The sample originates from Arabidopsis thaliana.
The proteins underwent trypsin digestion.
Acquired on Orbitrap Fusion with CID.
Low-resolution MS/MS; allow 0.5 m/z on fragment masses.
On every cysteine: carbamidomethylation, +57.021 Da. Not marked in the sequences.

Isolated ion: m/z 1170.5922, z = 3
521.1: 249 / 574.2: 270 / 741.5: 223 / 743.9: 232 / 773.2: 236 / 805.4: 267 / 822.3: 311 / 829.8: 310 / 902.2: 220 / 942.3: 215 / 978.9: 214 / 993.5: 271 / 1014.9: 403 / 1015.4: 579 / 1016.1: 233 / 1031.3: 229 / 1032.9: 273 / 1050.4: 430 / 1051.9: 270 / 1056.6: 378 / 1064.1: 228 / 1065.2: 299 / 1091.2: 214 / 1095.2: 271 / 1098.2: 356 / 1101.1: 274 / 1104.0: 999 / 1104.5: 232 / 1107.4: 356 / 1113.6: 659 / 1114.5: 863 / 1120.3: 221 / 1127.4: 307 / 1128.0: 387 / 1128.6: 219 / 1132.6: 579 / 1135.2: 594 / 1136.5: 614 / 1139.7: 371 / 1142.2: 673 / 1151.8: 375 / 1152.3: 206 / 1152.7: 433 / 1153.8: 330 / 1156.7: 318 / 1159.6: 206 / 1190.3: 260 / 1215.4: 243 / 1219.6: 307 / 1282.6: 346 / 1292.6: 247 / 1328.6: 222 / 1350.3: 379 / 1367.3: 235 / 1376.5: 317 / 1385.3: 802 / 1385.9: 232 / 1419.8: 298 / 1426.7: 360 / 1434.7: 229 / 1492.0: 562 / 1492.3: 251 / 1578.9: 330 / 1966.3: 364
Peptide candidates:
  AESLQLVANQTTPKPGSEIPSSQPLDSNSDSRR (probable)
PTMs: none
Chemical formula: C145H241N45O56
Backbone bonds with an ion: 9 of 32
Neutral mass: 3508.755 Da
Fragment ions:
1104.0 → y31+++
1385.3 → y26++
1015.4 → y19++
1128.0 → y21++
1578.9 → b15+
574.2 → y10++
1292.6 → y24++
773.2 → y14++
1434.7 → y27++
741.5 → b7+ or b14++